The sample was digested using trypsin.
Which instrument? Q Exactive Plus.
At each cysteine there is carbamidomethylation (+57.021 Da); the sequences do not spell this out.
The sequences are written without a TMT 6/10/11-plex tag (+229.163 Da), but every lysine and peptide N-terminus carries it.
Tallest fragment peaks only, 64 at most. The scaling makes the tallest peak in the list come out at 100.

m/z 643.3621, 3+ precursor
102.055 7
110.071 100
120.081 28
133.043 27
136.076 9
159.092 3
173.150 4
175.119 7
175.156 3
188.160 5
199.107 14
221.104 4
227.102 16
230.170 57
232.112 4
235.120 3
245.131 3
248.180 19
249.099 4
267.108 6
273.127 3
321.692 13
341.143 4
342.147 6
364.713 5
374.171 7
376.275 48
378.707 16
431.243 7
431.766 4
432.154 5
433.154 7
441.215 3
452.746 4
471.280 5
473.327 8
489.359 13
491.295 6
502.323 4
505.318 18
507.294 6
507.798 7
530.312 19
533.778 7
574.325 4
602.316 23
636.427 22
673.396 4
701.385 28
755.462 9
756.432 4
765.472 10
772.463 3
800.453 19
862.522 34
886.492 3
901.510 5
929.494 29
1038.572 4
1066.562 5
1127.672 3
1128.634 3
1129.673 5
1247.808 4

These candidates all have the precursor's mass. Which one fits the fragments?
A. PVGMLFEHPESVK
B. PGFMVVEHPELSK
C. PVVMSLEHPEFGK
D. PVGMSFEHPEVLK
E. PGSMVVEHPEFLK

PGSMVVEHPEFLK, choice E. Counting the matched b and y ions gives 1 for A, 1 for B, 1 for C, 3 for D and 13 for E.

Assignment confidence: 99%
Peak identities: 102.06 imm. E, 110.07 imm. H, 120.08 imm. F, 199.11 int PE-CO, 227.10 int PE, 230.17 cleaved tag, 235.12 int HP, 249.10 int EH-H2O, 267.11 int EH, 374.17 int PEF, 376.28 y1, 431.77 y5++, 471.28 b3, 489.36 y2, 533.78 b8++, 574.33 a4, 602.32 b4, 636.43 y3, 701.39 b5, 765.47 y4, 772.46 a6, 800.45 b6, 862.52 y5, 929.49 b7, 1066.56 b8